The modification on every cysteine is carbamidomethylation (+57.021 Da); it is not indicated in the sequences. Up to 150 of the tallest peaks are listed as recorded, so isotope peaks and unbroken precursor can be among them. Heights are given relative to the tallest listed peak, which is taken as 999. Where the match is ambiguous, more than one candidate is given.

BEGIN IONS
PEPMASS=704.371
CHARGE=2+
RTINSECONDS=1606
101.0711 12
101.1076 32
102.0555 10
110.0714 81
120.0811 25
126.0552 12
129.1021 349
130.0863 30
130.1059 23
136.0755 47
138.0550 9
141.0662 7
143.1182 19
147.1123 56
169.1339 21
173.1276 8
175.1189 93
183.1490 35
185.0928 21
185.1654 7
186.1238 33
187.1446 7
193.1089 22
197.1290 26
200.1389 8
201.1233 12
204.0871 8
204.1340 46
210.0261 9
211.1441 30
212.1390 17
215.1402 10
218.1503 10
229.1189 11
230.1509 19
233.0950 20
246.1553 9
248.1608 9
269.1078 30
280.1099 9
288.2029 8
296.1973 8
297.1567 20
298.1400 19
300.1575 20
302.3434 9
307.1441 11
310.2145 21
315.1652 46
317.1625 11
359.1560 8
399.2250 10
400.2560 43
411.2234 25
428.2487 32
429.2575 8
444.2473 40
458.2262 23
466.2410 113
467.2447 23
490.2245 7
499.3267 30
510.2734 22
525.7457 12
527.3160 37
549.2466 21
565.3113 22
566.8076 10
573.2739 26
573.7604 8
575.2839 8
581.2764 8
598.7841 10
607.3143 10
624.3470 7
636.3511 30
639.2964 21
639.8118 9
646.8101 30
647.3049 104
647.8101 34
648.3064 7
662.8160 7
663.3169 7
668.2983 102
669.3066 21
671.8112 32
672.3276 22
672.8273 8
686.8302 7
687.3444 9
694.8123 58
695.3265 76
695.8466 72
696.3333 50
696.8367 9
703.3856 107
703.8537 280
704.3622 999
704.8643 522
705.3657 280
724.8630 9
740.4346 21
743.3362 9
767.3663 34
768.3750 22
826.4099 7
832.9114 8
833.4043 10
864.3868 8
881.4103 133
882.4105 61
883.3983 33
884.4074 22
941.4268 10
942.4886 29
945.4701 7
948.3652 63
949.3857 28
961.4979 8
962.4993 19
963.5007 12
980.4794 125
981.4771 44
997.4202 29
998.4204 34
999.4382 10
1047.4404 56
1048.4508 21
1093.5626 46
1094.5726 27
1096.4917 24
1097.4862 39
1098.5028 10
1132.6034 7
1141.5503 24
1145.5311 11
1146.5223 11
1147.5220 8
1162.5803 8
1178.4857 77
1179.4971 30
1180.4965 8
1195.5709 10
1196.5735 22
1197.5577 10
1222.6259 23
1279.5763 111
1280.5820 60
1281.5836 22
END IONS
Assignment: KGEIVNVSDGYAR
Estimated confidence: 0.90
Elemental formula: C60H98N18O21
Intensity explained: 51%
Bond coverage: 9 of 12
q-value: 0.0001
Measured neutral mass: 1406.727 Da
Annotated peaks: 101.1076 (a1); 102.0555 (immonium E); 136.0755 (immonium Y); 175.1189 (y1); 186.1238 (b2); 246.1553 (y2); 297.1567 (b3-H2O); 298.1400 (b3-NH3); 300.1575 (int GEI); 315.1652 (b3); 359.1560 (int VSDG); 399.2250 (int GEIV); 400.2560 (a4); 411.2234 (b4-NH3); 428.2487 (b4); 466.2410 (y4); 467.2447 (y4 iso1); 499.3267 (a5); 527.3160 (b5); 573.2739 (b11-NH3^2+); 668.2983 (y6); 669.3066 (y6 iso1); 695.8466 (p-NH3^2+); 704.3622 (p^2+); 704.8643 (p^2+ iso1); 705.3657 (p^2+ iso2); 740.4346 (b7); 767.3663 (y7); 768.3750 (y7 iso1); 864.3868 (y8-NH3); 881.4103 (y8); 882.4105 (y8 iso1); 942.4886 (b9); 980.4794 (y9); 981.4771 (y9 iso1); 1093.5626 (y10); 1094.5726 (y10 iso1); 1162.5803 (b11)

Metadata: For digestion, trypsin was used.